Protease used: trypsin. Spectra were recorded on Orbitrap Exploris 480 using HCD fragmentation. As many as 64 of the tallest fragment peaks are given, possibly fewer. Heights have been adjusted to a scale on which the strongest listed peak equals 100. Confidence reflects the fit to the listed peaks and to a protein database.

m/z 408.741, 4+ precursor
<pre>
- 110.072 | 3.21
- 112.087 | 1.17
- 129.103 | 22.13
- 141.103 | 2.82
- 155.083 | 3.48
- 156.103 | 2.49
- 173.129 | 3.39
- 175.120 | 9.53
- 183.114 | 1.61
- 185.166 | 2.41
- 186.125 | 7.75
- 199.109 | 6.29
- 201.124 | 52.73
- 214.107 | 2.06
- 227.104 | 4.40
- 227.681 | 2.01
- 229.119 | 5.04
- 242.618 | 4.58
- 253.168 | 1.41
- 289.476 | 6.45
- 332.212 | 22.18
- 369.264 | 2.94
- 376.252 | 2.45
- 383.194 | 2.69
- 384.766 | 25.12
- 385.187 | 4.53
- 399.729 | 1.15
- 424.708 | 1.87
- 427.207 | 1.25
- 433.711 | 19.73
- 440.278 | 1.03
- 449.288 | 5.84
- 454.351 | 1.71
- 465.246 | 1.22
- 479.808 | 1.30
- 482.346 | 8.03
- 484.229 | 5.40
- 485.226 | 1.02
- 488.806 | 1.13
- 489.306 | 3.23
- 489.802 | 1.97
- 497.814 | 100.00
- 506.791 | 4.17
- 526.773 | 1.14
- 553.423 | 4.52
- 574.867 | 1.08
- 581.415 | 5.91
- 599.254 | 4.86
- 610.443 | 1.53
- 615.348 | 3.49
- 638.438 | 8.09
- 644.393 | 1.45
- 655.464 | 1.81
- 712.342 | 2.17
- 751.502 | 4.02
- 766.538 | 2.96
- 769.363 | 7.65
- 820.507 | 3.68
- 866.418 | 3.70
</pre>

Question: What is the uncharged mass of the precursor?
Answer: Mass (neutral) 1630.935 Da, computed as (m/z − 1.00728) × 4.

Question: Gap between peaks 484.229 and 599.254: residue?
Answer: Gap 115.025: aspartate (D), residue mass 115.027.

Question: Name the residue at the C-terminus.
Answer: Arginine [R].

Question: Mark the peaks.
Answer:
| m/z | ion |
|---|---|
| 175.120 | y1 |
| 427.207 | y3 |
| 214.107 | y3++ |
| 484.229 | y4 |
| 242.618 | y4++ |
| 599.254 | y5 |
| 712.342 | y6 |
| 769.363 | y7 |
| 385.187 | y7++ |
| 866.418 | y8 |
| 433.711 | y8++ |
| 289.476 | y8+++ |
| 369.264 | b3 |
| 482.346 | b4 |
| 581.415 | b5 |
| 638.438 | b6 |
| 766.538 | b7 |
| 574.867 | b11++ |
| 424.708 | y8-H2O++ |
| 253.168 | b2-NH3 |
| 454.351 | a4 |
| 553.423 | a5 |
| 610.443 | a6 |
| 383.194 | int. PGLD |
| 110.072 | immonium H |
| 112.087 | immonium R-NH3 |

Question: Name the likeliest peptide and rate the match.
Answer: IRVLVGKPGLDGHDR 0.99

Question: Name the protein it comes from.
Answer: Methylmalonyl-CoA mutase C-terminal domain protein (DEACI_1923, A0A8S0W7Y1), residues 6 to 20.

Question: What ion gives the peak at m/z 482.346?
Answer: At m/z 482.346 the ion is b4, which denotes the first 4 residues (IRVL), charge 1+.